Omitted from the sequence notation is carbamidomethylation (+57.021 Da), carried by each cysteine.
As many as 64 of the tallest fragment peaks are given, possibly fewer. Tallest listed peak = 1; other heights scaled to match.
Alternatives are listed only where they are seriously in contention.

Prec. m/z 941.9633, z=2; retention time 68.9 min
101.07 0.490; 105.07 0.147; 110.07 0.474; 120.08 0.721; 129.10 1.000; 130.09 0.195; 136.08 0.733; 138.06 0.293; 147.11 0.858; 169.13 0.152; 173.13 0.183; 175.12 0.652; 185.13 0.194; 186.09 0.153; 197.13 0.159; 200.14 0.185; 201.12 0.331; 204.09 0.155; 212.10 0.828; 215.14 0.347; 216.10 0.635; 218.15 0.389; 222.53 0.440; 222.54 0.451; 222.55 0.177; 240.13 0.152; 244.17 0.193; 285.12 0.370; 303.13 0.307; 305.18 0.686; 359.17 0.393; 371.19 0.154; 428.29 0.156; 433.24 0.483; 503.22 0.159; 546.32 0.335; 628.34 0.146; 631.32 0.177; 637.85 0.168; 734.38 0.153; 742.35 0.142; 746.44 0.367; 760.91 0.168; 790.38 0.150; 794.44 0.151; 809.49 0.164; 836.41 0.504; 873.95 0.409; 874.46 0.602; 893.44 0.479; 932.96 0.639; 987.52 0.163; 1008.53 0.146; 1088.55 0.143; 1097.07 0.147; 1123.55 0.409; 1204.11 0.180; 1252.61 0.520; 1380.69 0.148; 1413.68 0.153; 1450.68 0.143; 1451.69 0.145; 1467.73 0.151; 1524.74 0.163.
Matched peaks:
m/z 147.11: y1
m/z 218.15: y2
m/z 305.18: y3
m/z 433.24: y4
m/z 546.32: y5
m/z 746.44: y7
m/z 1008.53: y9
m/z 1252.61: y11
m/z 1380.69: y12
m/z 1467.73: y13
m/z 734.38: y13^2+
m/z 1524.74: y14
m/z 836.41: y15^2+
m/z 893.44: y16^2+
m/z 212.10: b2
m/z 359.17: b3
m/z 503.22: b5
m/z 631.32: b6
m/z 1450.68: b13
m/z 129.10: y1-18
m/z 130.09: y1-17
m/z 200.14: y2-18
m/z 201.12: y2-17
m/z 742.35: b7-18
m/z 932.96: prec-18^2+
m/z 216.10: internal QS
m/z 101.07: immonium Q
m/z 120.08: immonium F
m/z 1451.69: b13 13C
Suggested sequence: PNFGSKEDFDSLLQSAK
Match confidence: very strong, 99%
Modified residues: none | Formula: C83H127N21O29 | Calculated monoisotopic mass: 1881.9109 Da | Precursor mass error: +0.6 ppm | Bonds covered: 13 of 16 | Protein: Amino acid transporter heavy chain SLC3A2 (SLC3A2, P08195) | Location: 282-298 | Protein's organism: Homo sapiens | Neutral mass: 1881.912 Da

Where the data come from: The sample comes from Homo sapiens. Sample conditions: material: kidney tissue; method: LC-MS/MS, Q Exactive HF. Dissociation method: HCD.